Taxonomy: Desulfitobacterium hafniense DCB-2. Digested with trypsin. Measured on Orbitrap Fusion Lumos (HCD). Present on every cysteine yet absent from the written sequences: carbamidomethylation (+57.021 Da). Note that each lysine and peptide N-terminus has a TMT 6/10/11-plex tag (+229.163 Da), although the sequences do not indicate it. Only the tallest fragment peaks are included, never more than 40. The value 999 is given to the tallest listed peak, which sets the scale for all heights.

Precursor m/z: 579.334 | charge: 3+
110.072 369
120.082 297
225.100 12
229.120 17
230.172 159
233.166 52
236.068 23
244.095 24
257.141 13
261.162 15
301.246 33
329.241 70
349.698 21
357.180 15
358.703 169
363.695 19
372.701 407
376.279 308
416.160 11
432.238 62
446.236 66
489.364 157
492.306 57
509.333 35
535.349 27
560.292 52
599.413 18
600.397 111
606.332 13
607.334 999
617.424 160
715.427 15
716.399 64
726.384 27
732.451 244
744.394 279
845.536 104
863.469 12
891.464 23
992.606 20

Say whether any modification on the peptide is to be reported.
No modifications to list.

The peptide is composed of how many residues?
Length: 10 residues.

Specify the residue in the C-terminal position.
Lysine, K.

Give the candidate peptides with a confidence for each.
  VYDHFIDQIK (confidence 99%)

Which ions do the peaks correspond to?
mz,ion
376.279,y1
489.364,y2
617.424,y3
732.451,y4
845.536,y5
992.606,y6
329.241,b1
492.306,b2
607.334,b3
744.394,b4
372.701,b4++
891.464,b5
446.236,b5++
560.292,b7++
599.413,y3-H2O
600.397,y3-NH3
715.427,y4-NH3
726.384,b4-H2O
363.695,b4-H2O++
301.246,a1
716.399,a4
863.469,a5
229.120,internal ID
233.166,internal FI-CO
244.095,internal DQ
261.162,internal FI
357.180,internal IDQ
416.160,internal YDH
110.072,imm H
120.082,imm F
230.172,intact tag

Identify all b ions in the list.
b1, b2, b3, b4, b5 and b7.

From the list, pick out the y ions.
y1, y2, y3, y4, y5 and y6.

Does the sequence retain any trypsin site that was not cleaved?
None.

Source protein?
Radical SAM domain protein (Dhaf_2925, B8FYM5), residues 28 to 37.